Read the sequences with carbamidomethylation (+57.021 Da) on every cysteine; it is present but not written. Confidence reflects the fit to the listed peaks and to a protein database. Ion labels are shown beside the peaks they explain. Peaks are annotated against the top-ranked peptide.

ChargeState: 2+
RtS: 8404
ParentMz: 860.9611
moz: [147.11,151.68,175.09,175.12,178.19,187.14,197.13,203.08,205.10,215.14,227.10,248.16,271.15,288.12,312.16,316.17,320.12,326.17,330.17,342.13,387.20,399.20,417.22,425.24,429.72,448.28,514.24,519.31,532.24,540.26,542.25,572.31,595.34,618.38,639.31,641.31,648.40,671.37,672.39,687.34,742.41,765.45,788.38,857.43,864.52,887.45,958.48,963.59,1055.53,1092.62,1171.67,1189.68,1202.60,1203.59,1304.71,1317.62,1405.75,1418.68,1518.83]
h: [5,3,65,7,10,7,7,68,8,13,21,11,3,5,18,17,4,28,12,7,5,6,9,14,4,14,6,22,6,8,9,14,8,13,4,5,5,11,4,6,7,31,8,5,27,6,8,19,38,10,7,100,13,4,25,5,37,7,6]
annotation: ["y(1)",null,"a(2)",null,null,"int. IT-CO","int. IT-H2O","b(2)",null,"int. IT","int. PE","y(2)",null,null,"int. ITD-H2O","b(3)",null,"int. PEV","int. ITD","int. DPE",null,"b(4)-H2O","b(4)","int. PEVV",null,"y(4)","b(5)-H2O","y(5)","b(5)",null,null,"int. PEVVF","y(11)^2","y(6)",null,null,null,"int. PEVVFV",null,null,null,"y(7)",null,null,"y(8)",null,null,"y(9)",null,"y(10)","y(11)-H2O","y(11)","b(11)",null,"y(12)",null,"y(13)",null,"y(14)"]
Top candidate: AMITDPEVVFVASLTK 99%
Modified residues: none
Elemental formula: C78H129N17O24S
Monoisotopic mass: 1719.9117 Da
Backbone bonds with an ion: 13 of 15
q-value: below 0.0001
Measured neutral mass: 1719.908 Da
Order taken from the database: A1-M2, S13-L14

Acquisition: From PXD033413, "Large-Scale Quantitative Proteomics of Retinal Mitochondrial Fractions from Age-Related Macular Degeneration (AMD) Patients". Species: Homo sapiens. Experimental condition: material: retinal pigment epithelium, organelle-enriched fraction; clinical group: early AMD (Minnesota Grading System stage 2). The protease here was trypsin. The mass spectrometer used for acquisition was Orbitrap Fusion Lumos.